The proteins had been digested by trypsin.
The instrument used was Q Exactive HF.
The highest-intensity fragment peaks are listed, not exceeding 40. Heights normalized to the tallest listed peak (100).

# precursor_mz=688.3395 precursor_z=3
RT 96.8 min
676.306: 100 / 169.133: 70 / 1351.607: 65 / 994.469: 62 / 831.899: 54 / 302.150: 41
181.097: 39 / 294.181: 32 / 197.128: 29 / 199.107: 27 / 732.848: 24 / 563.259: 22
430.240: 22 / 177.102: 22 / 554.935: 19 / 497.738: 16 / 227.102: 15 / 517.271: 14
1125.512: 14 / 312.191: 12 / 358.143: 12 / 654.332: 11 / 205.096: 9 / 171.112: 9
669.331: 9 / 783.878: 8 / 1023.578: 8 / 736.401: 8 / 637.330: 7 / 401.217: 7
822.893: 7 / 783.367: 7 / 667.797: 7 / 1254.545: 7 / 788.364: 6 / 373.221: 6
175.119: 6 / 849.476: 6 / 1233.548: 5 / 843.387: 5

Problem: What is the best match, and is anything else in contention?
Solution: GFPVPTLPEMPNEHSPGTR 0.99

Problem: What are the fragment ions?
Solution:
169.13: internal PV-CO
171.11: internal PT-CO
175.12: y1+
177.10: a2+
181.10: internal PT-H2O
197.13: internal PV
199.11: internal PT
205.10: b2+
227.10: internal PE
294.18: internal PVP
302.15: b3+
312.19: internal PTL
358.14: internal PEM
373.22: a4+
401.22: b4+
430.24: y4+
497.74: y9++
517.27: y5+
563.26: y10++
654.33: y6+
667.80: y12-NH3++
669.33: y18+++
676.31: y12++
732.85: y13++
783.37: y7+
822.89: y15-H2O++
831.90: y15++
994.47: y9+
1125.51: y10+
1254.55: y11+
1351.61: y12+